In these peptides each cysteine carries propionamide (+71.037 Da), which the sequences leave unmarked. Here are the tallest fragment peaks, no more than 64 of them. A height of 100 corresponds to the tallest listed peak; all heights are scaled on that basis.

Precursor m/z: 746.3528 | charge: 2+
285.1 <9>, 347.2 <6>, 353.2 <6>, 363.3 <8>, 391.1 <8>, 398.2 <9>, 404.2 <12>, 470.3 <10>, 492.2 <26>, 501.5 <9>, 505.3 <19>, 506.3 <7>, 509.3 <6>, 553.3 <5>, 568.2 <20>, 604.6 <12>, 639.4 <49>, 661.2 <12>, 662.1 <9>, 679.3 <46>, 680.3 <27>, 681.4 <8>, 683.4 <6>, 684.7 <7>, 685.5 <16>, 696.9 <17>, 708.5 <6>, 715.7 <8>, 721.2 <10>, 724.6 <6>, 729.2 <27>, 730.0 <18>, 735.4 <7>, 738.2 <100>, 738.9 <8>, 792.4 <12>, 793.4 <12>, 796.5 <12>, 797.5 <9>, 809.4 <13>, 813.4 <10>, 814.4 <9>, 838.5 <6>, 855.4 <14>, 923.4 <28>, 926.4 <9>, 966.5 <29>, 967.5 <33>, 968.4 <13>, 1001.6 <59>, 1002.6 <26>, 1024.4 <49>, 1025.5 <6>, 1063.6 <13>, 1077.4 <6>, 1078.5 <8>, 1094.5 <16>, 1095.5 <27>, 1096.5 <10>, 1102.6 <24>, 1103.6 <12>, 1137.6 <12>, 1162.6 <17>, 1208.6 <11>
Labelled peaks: [(347.2, "y_3"), (404.2, "y_4"), (505.3, "y_5"), (679.3, "y_6"), (792.4, "y_7"), (966.5, "y_8"), (1094.5, "y_9"), (604.6, "y_10++"), (285.1, "b_3"), (398.2, "b_4"), (813.4, "b_7"), (1077.4, "y_9-NH3"), (509.3, "b_5-NH3"), (683.4, "b_6-NH3"), (796.5, "b_7-NH3"), (661.2, "y_6-H2O or y_11++"), (506.3, "y_5 isotope"), (680.3, "y_6 isotope")]
Best match: GNLLQCICTGN(deam)GR, 95%
Bonds covered: 8 of 12 | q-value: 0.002 | Protein match: Fibronectin (FN1, P02751) | Position in protein: 253-265 | Protein's organism: Homo sapiens | Stretches of unproven order: G1-L3, N11-R13

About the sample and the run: This sample is of Homo sapiens origin. The sample: clinical group: degenerated disc. Proteolysis: trypsin. The instrument was LTQ Orbitrap Velos, and the fragmentation method was CID. Fragments were measured at unit resolution, so match them within 0.5 m/z.